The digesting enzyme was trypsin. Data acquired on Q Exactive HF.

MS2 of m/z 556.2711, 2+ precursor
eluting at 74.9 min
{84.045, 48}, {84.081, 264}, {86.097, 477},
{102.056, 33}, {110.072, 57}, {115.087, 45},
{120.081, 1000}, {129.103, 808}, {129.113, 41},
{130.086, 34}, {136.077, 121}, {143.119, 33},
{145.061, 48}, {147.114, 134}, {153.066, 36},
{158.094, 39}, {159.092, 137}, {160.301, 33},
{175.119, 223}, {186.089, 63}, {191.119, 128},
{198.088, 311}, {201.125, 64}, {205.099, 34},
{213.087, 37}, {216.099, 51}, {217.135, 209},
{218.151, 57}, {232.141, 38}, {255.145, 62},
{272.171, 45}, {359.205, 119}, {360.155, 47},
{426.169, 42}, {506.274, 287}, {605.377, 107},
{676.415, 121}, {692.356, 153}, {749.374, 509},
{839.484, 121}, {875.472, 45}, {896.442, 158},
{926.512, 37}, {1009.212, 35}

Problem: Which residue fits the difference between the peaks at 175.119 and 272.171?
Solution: The gap amounts to 97.052; the matching residue is proline (P) at residue mass 97.053.

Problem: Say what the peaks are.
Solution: 120.081 [immonium F]; 749.374 [y6]; 198.088 [b3-18]; 506.274 [y4]; 175.119 [y1]; 896.442 [y7]; 692.356 [y5]; 159.092 [immonium W]; 359.205 [y3]; 255.145 [y2-17]; 216.099 [b3]; 145.061 [b2]; 272.171 [y2]; 129.113 [immonium R]; 158.094 [y1-17]; 205.099 [internal FG]

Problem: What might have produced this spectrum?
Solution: GSAFGWFSPR
Assignment confidence: 0.99

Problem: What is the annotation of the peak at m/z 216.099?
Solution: Ion: b3. m/z: 216.099. Corresponds to the first 3 residues (GSA), charge 1+.

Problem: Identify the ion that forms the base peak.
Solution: The ion immonium F accounts for m/z 120.081: the immonium ion of phenylalanine.

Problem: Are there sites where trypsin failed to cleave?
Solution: Zero missed sites.

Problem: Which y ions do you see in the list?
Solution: y1, y2, y3, y4, y5, y6 and y7.